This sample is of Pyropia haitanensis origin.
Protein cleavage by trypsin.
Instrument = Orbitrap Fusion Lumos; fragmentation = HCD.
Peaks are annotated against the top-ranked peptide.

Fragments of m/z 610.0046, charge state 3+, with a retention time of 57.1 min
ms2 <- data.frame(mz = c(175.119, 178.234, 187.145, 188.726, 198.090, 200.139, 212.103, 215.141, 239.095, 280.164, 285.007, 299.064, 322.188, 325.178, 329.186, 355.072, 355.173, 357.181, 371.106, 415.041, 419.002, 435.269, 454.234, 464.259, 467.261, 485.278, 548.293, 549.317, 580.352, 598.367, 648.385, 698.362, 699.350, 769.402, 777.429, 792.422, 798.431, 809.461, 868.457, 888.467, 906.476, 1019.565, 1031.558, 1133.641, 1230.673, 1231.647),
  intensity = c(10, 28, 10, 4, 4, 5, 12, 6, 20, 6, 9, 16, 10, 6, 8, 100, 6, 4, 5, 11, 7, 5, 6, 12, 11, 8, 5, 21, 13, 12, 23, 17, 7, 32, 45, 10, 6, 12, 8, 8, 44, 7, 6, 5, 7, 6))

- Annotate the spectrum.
  175.12 y1 +R
322.19 y2 +F
435.27 y3 +I
549.32 y4 +N
648.39 y5 +V
777.43 y6 +E
906.48 y7 +E
1019.57 y8 +I
1230.67 y10 +PN
485.28 b5
598.37 b6 +L
809.46 b8 +PN
888.47 y7-H2O
467.26 b5-H2O
580.35 b6-H2O
792.42 b8-NH3
329.19 int NTL
357.18 int NIE
454.23 int PNIE

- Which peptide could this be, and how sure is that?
  IGVNTLPNIEEVNIFR, 99%

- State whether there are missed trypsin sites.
  None.

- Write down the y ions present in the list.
  y1, y2, y3, y4, y5, y6, y7, y8 and y10.